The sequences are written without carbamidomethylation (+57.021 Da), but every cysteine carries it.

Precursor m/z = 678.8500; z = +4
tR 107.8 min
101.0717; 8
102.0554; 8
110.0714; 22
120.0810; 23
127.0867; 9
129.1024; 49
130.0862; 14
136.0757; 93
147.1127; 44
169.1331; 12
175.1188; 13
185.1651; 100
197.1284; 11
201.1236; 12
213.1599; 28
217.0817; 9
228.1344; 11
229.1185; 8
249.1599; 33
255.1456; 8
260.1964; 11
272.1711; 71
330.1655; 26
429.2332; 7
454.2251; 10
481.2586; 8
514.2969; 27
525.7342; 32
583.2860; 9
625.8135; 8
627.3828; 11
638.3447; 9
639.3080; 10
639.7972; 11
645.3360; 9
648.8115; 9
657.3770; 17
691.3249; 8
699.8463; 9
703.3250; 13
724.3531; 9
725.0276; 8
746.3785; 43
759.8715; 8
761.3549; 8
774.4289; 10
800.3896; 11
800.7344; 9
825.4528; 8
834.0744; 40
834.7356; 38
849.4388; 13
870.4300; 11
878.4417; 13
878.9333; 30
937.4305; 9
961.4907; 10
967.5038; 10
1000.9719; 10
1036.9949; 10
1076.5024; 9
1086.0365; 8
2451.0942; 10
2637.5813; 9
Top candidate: VLTDIVAKCHEEQLDHSVQSYIK [0.90]
Modified residues: only the fixed ones | Elemental formula: C118H190N32O39S | Calculated monoisotopic mass: 2711.3589 Da | Intensity explained: 44% | Cleavages seen: 10 of 22 | Species: Homo sapiens | Order not shown by the fragments: V1-L2, K8-D15, H16-V18, Q19-Y21
Assignments:
185.1651 a_2
136.0757 immonium Y
129.1024 y_1-H2O
147.1127 y_1
834.0744 y_21^3+
213.1599 b_2
330.1655 internal-LTD
110.0714 immonium H
130.0862 y_1-NH3
260.1964 y_2
800.3896 y_20^3+
1000.9719 y_16^2+
638.3447 y_5
724.3531 y_18^3+
101.0717 immonium Q
102.0554 immonium E
481.2586 y_8^2+
691.3249 y_17^3+
1086.0365 y_18^2+
429.2332 b_4

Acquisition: The sample was obtained from Homo sapiens. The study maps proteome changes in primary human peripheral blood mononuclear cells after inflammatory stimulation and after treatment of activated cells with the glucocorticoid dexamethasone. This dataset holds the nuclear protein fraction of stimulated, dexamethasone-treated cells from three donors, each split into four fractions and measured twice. The sample: material: peripheral blood mononuclear cells; treatment: inflammatory stimulation plus dexamethasone; extract: nuclear proteins; method: Q Exactive LC-MS/MS. Proteins were proteolysed with trypsin. Ion dissociation was performed by HCD.